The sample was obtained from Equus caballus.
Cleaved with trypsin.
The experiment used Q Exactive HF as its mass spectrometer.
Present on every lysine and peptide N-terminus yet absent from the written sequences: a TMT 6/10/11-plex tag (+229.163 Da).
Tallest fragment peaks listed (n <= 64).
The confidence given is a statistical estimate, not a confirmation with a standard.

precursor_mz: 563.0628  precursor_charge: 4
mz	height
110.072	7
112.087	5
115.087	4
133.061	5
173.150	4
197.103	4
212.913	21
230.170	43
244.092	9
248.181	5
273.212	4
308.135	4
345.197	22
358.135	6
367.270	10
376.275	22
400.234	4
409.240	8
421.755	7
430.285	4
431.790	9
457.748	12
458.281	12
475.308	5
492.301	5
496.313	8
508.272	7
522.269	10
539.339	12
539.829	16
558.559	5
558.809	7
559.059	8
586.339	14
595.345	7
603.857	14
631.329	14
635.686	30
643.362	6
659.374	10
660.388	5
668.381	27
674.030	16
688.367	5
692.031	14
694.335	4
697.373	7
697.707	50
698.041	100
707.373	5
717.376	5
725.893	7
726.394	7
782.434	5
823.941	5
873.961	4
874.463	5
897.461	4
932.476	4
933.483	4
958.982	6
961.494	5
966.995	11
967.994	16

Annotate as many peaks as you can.
immonium R-NH3 = 112.087; intact tag = 230.170; b1+ = 345.197; y2++ = 367.270; y1+ = 376.275; b5++ = 400.234; a2+ = 430.285; y3++ = 431.790; b6++ = 457.748; b2+ = 458.281; y4++ = 496.313; b7++ = 522.269; y5++ = 539.829; prec-H2O++++ = 558.559; prec-NH3++++ = 558.809; prec-NH3++++ isotope = 559.059; b3+ = 586.339; y6-NH3++ = 595.345; y6++ = 603.857; y12+++ = 635.686; b4+ = 643.362; y7-H2O++ = 659.374; y7++ = 668.381; b10++ = 694.335; y8-NH3++ = 717.376; y8++ = 725.893; y8++ isotope = 726.394; b5-NH3+ = 782.434; y10-NH3++ = 823.941; b6-NH3+ = 897.461

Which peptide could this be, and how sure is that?
DLQGRDEQSEEKK [0.99]

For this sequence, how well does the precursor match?
That is an error of -2.1 ppm, since the calculated m/z is 563.0640.